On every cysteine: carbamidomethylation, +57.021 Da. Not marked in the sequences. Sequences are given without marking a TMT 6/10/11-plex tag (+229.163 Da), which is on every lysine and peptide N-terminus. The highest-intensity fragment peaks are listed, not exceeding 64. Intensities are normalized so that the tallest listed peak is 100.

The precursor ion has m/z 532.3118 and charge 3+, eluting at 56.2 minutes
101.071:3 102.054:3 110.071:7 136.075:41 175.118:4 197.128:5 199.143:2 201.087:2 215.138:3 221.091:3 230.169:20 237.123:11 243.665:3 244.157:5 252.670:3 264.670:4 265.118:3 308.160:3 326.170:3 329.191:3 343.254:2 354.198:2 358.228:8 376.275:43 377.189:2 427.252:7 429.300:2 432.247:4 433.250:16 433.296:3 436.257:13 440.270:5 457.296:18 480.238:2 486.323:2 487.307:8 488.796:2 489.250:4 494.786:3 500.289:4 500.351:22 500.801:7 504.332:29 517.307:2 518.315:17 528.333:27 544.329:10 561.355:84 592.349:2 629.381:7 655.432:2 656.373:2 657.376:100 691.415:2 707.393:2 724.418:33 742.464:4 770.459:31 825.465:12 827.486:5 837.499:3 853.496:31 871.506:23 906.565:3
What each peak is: 657.376: b4, 561.355: y3, 376.275: y1, 136.075: Y immonium, 724.418: y4, 853.496: b6-H2O, 770.459: b5, 504.332: y2, 528.333: b3, 871.506: b6, 230.169: cleaved tag, 457.296: b2, 825.465: y5, 237.123: TY-CO internal, 544.329: y3-NH3, 358.228: b1, 487.307: y2-NH3, 629.381: a4, 440.270: b2-NH3, 244.157: y2-NH3²⁺, 197.128: IT-H2O internal, 742.464: a5, 215.138: IT internal, 221.091: YG internal, 252.670: y2²⁺, 265.118: TY internal, 101.071: Q immonium, 102.054: E immonium, 354.198: y4-NH3²⁺, 486.323: y2-H2O, 707.393: y4-NH3, 201.087: AE internal, 429.300: a2
Best hit: QVAEITYGQK
Certainty: 0.99
Also possible: none close
Modified residues: only the fixed ones
Formula: C66[13C]8H121N15[15N]2O21
Precursor mass error: +0.2 ppm
Backbone bonds with an ion: 9 of 9
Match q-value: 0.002
Source protein: Erlin (ERLIN2, A0ABI7ZYQ8)
Residues: 229-238
Species: Felis catus

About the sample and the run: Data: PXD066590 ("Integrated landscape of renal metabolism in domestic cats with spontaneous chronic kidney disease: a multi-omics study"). This one is from Felis catus. Experimental condition: material: kidney cortex. Proteolysis was carried out with trypsin. The measurements were made on Orbitrap Fusion Lumos.